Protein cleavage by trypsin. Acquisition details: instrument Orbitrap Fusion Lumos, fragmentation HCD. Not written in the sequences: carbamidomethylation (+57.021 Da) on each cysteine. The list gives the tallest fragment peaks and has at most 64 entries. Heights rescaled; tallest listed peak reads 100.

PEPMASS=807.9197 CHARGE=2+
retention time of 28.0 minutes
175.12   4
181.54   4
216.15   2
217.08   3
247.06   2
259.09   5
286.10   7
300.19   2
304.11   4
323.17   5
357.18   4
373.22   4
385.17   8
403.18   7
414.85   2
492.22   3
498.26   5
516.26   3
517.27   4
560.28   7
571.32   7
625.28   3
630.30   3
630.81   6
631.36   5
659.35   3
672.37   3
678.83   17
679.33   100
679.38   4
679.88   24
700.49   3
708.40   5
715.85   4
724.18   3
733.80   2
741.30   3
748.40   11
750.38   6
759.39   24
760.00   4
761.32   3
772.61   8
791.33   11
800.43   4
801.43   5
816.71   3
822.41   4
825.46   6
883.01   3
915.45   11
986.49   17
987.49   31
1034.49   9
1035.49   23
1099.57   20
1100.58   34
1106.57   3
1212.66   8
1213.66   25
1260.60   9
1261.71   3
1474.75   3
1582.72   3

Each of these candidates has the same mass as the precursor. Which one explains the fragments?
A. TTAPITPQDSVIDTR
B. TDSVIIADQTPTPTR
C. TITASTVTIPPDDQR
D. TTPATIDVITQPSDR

Candidate B, TDSVIIADQTPTPTR. Totals of matched b and y ions: 1 for A, 13 for B, 1 for C and 1 for D.

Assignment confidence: almost certain
Identified fragments:
m/z 175.12: y1
m/z 373.22: y3
m/z 571.32: y5
m/z 672.37: y6
m/z 800.43: y7
m/z 915.45: y8
m/z 986.49: y9
m/z 1099.57: y10
m/z 1212.66: y11
m/z 217.08: b2
m/z 304.11: b3
m/z 403.18: b4
m/z 516.26: b5
m/z 748.40: y14-H2O 2+
m/z 286.10: b3-H2O
m/z 385.17: b4-H2O
m/z 498.26: b5-H2O
m/z 300.19: int(SVI)